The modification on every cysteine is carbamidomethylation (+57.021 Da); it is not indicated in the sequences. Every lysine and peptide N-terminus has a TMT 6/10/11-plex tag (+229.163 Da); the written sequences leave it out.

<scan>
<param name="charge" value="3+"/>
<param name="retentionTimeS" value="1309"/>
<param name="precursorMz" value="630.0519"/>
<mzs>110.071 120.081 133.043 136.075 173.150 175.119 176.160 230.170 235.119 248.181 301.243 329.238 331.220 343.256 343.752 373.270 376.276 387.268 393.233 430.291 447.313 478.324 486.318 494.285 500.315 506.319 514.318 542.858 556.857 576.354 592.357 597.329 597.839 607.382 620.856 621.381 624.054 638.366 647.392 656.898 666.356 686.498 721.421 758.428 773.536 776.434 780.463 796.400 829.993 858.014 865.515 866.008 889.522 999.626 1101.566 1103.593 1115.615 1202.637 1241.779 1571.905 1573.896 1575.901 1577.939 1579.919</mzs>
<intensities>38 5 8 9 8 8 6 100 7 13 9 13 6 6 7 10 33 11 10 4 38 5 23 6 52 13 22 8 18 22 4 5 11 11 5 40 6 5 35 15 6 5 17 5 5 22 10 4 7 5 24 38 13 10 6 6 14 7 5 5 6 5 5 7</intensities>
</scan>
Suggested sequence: VKSPELQ[Deamidated]AEAK (secure)
Modifications: deamidation on Q7
Molecular formula: C76[13C]12H149N16[15N]3O25
Mass error: +2.8 ppm
Taxon: Homo sapiens
Observed mass: 1887.134 Da
Matched peaks:
m/z 230.170: whole tag
m/z 500.315: b5^2+
m/z 621.381: b7^2+
m/z 447.313: y2
m/z 647.392: y4
m/z 376.276: y1
m/z 776.434: y5
m/z 576.354: y3
m/z 556.857: b6^2+
m/z 721.421: b9^2+
m/z 656.898: b8^2+
m/z 1115.615: y8
m/z 329.238: b1
m/z 889.522: y6
m/z 387.268: b3^2+
m/z 780.463: y10^2+
m/z 999.626: b5
m/z 301.243: a1
m/z 343.752: b2^2+
m/z 1202.637: y9
m/z 624.054: precursor-18^3+
m/z 758.428: y5-18
m/z 686.498: b2
m/z 773.536: b3
m/z 430.291: y2-17

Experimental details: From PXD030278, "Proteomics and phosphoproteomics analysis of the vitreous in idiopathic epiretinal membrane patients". The sample was obtained from Homo sapiens. Experimental condition: material: vitreous humor. For digestion, trypsin was used. For these measurements the instrument was Orbitrap Exploris 480 and fragmentation was done by HCD.